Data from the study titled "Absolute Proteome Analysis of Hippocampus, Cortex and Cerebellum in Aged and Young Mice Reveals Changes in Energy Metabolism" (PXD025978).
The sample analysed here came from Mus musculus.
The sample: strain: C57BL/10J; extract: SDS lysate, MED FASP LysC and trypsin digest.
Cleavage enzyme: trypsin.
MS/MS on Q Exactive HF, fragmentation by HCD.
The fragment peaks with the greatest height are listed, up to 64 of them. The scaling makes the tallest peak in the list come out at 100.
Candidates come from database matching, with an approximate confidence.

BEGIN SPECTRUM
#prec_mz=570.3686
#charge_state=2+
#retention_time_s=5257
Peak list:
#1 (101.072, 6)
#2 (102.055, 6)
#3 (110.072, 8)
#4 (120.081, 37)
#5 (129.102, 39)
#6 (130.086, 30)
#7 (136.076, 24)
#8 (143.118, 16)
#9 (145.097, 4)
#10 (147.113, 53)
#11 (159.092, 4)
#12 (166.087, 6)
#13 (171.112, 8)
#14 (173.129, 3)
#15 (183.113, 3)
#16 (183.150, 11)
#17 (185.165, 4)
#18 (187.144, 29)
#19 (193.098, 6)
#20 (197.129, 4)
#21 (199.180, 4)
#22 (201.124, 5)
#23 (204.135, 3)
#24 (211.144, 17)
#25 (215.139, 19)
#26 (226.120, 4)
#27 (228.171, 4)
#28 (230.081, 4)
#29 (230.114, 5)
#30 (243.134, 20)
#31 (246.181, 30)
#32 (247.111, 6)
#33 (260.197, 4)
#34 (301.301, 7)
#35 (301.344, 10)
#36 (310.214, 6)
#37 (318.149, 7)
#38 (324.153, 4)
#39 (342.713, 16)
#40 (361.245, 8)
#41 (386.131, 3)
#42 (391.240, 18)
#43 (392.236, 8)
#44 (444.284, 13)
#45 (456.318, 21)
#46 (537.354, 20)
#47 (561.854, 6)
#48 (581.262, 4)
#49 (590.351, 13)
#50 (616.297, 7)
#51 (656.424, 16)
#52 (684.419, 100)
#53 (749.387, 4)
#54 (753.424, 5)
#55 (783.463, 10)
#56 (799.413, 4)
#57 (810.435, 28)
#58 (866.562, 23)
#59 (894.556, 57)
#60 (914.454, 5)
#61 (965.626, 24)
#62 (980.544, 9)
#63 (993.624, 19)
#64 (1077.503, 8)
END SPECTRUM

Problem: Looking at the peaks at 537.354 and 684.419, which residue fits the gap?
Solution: The interval measures 147.065 and matches phenylalanine (F), residue mass 147.068.

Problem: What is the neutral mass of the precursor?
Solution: First m/z − 1.00728, then × 2: 1138.723 Da.

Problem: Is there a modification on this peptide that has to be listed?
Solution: Negative.

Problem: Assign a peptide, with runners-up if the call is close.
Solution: RGLPLFPLVK (firm, 98%)

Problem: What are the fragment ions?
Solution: {"120.081": "immonium F", "129.102": "y1-18", "130.086": "y1-17", "143.118": "GL-28 internal", "147.113": "y1", "171.112": "GL internal", "183.150": "LP-28 internal", "211.144": "LP internal", "228.171": "y2-18", "246.181": "y2", "310.214": "PLV internal", "342.713": "b6^2", "391.240": "b7^2", "456.318": "y4", "537.354": "b5", "561.854": "prec-17^2", "656.424": "a6", "684.419": "b6", "866.562": "a8", "894.556": "b8", "965.626": "a9", "993.624": "b9"}